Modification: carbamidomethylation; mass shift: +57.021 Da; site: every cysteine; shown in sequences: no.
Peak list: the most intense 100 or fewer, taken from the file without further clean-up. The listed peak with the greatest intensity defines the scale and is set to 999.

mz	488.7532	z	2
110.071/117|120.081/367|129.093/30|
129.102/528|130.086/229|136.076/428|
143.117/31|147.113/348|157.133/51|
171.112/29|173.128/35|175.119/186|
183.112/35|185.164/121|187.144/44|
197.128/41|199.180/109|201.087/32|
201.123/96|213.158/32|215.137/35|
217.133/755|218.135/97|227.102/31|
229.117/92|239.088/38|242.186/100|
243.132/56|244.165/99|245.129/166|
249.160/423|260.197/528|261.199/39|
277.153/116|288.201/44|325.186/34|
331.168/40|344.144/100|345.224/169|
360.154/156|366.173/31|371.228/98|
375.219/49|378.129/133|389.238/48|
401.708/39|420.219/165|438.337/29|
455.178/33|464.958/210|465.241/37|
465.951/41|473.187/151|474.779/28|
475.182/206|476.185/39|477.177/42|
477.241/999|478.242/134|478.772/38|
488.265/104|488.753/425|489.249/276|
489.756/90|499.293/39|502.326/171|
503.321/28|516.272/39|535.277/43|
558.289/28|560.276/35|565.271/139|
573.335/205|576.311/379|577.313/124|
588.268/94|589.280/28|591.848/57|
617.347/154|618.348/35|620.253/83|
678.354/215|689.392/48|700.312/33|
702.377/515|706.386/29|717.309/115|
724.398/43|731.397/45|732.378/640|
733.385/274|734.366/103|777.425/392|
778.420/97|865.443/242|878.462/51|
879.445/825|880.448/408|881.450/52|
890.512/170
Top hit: PFDN[+0.9840]LELK (prob. 0.99)
Mods: deamidation on N4; Elemental formula: C45H69N9O15; Precursor mass error: +0.5 ppm; Explained intensity: 47%
Peak annotations: F immonium 120.081, y1-H2O 129.102, y1-NH3 130.086, y1 147.113, a2 217.133, a2 iso1 218.135, y2-H2O 242.186, b2 245.129, y2 260.197, y2 iso1 261.199, int. DN[+0.9840]L 344.144, b3 360.154, y3-H2O 371.228, int. FDN[+0.9840] 378.129, y3 389.238, int. DN[+0.9840]LE 473.187, b4 475.182, b4 iso1 476.185, precursor(2+) 488.753, y4 502.326, b5 588.268, y5 617.347, y5 iso1 618.348, b6 717.309, y6 732.378, y6 iso1 733.385, y7 879.445, y7 iso1 880.448, y7 iso2 881.450

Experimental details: Sample organism: Homo sapiens. Fragment ions were generated by HCD.